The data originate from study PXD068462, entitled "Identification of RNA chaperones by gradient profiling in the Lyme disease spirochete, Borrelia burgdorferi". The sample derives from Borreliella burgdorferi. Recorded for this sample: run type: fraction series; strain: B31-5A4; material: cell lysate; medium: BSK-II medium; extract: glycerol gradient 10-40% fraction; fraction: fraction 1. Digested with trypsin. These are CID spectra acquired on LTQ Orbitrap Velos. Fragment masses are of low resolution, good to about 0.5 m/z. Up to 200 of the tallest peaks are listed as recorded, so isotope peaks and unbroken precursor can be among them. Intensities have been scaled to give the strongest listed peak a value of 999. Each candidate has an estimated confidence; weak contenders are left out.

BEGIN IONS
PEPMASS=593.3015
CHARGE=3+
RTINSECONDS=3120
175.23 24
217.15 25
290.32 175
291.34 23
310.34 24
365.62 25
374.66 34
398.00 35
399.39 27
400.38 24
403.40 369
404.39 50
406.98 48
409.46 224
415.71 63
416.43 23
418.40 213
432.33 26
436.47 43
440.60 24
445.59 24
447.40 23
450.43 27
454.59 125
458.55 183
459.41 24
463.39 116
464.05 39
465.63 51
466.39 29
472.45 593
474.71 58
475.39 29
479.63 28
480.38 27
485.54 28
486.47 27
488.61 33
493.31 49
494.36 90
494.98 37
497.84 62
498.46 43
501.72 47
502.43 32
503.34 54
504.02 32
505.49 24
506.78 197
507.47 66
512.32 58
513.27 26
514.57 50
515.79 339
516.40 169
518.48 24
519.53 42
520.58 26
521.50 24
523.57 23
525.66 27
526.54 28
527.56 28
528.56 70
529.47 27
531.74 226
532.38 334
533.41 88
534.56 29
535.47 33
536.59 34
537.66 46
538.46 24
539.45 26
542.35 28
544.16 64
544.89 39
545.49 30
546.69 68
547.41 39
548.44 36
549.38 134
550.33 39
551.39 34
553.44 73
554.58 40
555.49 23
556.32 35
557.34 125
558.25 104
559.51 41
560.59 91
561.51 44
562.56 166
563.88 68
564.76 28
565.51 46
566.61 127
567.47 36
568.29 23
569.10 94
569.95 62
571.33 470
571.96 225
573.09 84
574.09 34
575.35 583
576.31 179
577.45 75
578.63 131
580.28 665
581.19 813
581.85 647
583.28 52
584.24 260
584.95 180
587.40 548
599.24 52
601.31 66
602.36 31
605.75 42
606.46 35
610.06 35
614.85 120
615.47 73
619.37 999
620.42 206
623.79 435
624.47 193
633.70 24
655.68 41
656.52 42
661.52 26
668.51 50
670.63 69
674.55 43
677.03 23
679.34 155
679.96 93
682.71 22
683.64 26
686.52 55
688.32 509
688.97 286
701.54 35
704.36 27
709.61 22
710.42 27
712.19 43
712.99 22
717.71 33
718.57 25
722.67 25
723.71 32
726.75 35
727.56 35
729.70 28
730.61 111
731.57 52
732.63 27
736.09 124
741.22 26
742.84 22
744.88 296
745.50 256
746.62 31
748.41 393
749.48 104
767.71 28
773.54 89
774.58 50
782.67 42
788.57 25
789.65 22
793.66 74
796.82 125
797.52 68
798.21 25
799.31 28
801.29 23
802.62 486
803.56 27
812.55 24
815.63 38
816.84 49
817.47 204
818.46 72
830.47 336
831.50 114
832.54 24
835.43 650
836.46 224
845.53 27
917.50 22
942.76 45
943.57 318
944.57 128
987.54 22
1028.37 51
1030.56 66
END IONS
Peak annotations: 290.32 y2 +DR; 403.40 y3 +I; 532.38 y4 +E; 619.37 y5 +S; 748.41 y6 +E; 835.43 y7 +S; 418.40 y7^2+; 686.52 b6; 773.54 b7 +S; 830.47 b8 +G; 943.57 b9 +L; 472.45 b9^2+; 1030.56 b10 +S; 515.79 b10^2+; 580.28 b11^2+ +E; 623.79 b12^2+ +S; 688.32 b13^2+ +E; 744.88 b14^2+ +I; 802.62 b15^2+ +D; 463.39 b9-H2O^2+; 506.78 b10-H2O^2+; 614.85 b12-H2O^2+; 679.34 b13-H2O^2+; 736.09 b14-H2O^2+; 494.36 b4-H2O or y9-H2O^2+; 587.40 precursor-H2O^3+; 404.39 y3 isotope; 533.41 y4 isotope; 620.42 y5 isotope; 749.48 y6 isotope; 774.58 b7 isotope; 831.50 b8 isotope; 836.46 y7 isotope; 944.57 b9 isotope
Peptide call: IRIESSSGLSESEIDR
Reliability: high, 99%
Other contenders: none close
Modifications: none | Chemical formula: C72H124N22O30 | Theoretical neutral mass: 1776.8854 Da | Bond coverage: 10 of 15 | Source protein: Chaperone protein DnaK (dnaK, P0C922) | Protein positions: 494-509